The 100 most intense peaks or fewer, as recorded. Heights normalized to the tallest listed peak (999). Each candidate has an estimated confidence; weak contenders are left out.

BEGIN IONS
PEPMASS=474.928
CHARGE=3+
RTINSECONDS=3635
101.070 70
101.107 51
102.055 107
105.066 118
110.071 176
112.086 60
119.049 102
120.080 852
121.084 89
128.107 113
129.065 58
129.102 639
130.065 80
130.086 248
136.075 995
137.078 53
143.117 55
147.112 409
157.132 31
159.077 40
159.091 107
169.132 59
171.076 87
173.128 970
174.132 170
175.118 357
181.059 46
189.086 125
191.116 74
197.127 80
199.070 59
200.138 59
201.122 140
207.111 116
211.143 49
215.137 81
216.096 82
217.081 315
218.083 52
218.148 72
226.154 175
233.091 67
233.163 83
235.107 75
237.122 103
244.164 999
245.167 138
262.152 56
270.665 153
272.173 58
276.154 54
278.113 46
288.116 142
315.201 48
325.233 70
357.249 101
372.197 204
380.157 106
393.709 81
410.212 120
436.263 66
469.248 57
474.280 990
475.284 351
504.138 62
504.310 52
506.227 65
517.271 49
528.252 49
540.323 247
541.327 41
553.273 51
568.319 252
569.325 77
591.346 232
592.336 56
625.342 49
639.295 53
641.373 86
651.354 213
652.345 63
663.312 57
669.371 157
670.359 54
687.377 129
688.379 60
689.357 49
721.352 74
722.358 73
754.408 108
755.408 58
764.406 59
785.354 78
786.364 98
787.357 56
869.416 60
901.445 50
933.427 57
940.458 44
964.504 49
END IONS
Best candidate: SQRPVTYSFLPK (prob. 0.99)
Mods: none
Formula: C66H103N17O18
Intensity explained: 47%
Bonds covered: 10 of 11
Protein: COX assembly mitochondrial protein (MEDL_696, A0A8S3PNI6)
Protein positions: 16-27
Species: Mytilus edulis
Order taken from the database: S1-Q2
Peak labels: {"147.11": "y1", "244.16": "y2", "357.25": "y3", "504.31": "y4", "591.35": "y5", "754.41": "y6", "216.10": "b2", "372.20": "b3", "469.25": "b4", "568.32": "b5", "669.37": "b6", "129.10": "y1-18", "130.09": "y1-17", "226.15": "y2-18", "199.07": "b2-17", "276.15": "b5-17^2+", "651.35": "b6-18", "652.35": "b6-17", "901.45": "b8-18", "540.32": "a5", "641.37": "a6", "101.07": "imm. Q", "101.11": "imm. K", "112.09": "imm. R-17", "120.08": "imm. F", "136.08": "imm. Y", "121.08": "imm. F isotope", "137.08": "imm. Y isotope", "245.17": "y2 isotope", "541.33": "a5 isotope", "569.33": "b5 isotope", "755.41": "y6 isotope"}

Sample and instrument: The sample was obtained from Mytilus edulis. Conditions of this sample: material: digestive gland mitochondria; extract: phosphoprotein enrichment; treatment: normoxic control. enzyme=trypsin. The instrument used was Q Exactive.